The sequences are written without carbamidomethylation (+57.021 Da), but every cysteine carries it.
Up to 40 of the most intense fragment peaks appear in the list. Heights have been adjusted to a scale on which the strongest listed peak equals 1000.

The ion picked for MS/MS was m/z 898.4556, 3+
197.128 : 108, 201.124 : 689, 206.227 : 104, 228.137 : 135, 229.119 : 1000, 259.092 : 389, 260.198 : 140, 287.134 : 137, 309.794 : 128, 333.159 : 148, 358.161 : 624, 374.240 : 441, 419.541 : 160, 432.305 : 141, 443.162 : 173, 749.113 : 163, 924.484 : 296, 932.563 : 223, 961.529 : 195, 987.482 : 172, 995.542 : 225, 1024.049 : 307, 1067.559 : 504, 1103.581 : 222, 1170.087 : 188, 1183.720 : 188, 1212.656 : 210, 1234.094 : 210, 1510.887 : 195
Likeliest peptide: VEEMASGAAYCQLTHLLFNAINLK - 0.90
Modified residues: only the fixed ones; Elemental formula: C119H189N31O36S2; Calculated mass: 2692.3353 Da; Mass error: +3.6 ppm; Cleavages seen: 8 of 23; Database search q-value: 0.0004
Interpreted peaks: {"b2": 229.119, "a2": 201.124, "b3": 358.161, "y19²⁺": 1067.559, "y3": 374.240, "EE internal": 259.092, "y18²⁺": 1024.049, "y17²⁺": 995.542, "y8": 932.563, "FNA internal": 333.159, "y2": 260.198, "ASGA internal": 287.134, "IN internal": 228.137}

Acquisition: Proteolysis was carried out with trypsin. Tandem mass spectra were obtained by HCD.